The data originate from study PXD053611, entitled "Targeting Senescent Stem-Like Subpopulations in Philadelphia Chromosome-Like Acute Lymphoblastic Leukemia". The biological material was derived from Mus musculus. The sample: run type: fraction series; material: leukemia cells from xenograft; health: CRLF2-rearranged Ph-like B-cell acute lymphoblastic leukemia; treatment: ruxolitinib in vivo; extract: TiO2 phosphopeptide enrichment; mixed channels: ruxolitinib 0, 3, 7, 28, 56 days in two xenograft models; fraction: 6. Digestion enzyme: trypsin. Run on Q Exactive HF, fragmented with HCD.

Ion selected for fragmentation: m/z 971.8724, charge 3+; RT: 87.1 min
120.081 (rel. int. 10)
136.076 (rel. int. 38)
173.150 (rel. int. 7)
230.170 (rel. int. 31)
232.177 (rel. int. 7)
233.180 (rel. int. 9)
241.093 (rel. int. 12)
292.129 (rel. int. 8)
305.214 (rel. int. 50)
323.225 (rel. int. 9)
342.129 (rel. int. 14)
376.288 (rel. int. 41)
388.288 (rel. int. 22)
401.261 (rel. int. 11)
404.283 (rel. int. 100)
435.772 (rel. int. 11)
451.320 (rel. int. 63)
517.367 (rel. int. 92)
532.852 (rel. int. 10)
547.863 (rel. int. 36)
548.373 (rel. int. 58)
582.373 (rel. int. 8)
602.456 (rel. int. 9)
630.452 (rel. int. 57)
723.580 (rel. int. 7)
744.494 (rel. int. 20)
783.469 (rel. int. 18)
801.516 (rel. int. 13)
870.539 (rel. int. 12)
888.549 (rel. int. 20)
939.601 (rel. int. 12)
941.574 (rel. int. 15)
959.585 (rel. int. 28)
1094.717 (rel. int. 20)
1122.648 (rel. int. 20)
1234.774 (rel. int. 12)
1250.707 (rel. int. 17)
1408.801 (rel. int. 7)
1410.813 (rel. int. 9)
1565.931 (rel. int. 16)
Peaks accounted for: 451.320 y1 | 1094.717 y4 | 547.863 y4^2+ | 404.283 b1 | 517.367 b2 | 630.452 b3 | 744.494 b4 | 801.516 b5 | 888.549 b6 | 959.585 b7 | 1122.648 b8 | 1250.707 b9 | 582.373 y5-H3PO4^2+ | 1234.774 y6-H3PO4 | 1565.931 y9-H3PO4 | 783.469 y9-H3PO4^2+ | 870.539 b6-H2O | 941.574 b7-H2O | 376.288 a1 | 602.456 a3 | 292.129 int. YQ | 120.081 imm. F | 136.076 imm. Y | 305.214 tag ion
Likeliest peptide: [+304.2071]-VLINGSAYQPSFAS[+79.9663]PNK[+304.2071]K[+304.2071] - very high
Modifications: a TMTpro tag on the N-terminus, phosphorylation on S14, a TMTpro tag on K17 and a TMTpro tag on K18 | Chemical formula: C111[13C]21H213N26[15N]6O38P | Precursor mass error: -1.0 ppm | Species: Mus musculus | Measured neutral mass: 2912.595 Da